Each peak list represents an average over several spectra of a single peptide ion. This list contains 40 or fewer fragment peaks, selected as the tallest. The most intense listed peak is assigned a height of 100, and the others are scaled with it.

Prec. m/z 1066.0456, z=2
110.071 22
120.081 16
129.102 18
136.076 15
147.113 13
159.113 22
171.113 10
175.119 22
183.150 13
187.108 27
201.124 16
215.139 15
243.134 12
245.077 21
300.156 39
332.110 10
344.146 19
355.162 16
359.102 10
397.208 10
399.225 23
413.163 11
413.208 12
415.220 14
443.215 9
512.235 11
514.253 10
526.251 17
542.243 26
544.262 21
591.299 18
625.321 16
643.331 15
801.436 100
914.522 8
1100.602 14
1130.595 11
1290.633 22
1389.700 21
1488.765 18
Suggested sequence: SVIDEVVVC[+57.0215]DTIPLSDEIK
Confidence: 0.99
Modified residues: carbamidomethylation on C9
Formula: C92H155N21O34S
Monoisotopic mass: 2130.0766 Da
Share of listed intensity explained: 69%
Protein match: Ribose-phosphate pyrophosphokinase (prs, P0A717)
Organism: Escherichia coli
Order not fixed by the main ion series: S1-V2, I3-D4, D10-T11, P13-L14, S15-I18
Assignments:
129.102 y1-H2O
147.113 y1
159.113 a2
187.108 b2
201.124 int LS
215.139 int TI
243.134 int EI
245.077 int DE
332.110 int SDE
344.146 int DEV
397.208 b4-H2O
413.208 int PLSD
415.220 b4
443.215 int DEVV
526.251 b5-H2O
542.243 int PLSDE
544.262 b5
591.299 y5
625.321 b6-H2O
643.331 b6
801.436 y7
914.522 y8
1130.595 y10
1290.633 y11
1389.700 y12
1488.765 y13

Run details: organism=Escherichia coli. Fragment ions were generated by HCD.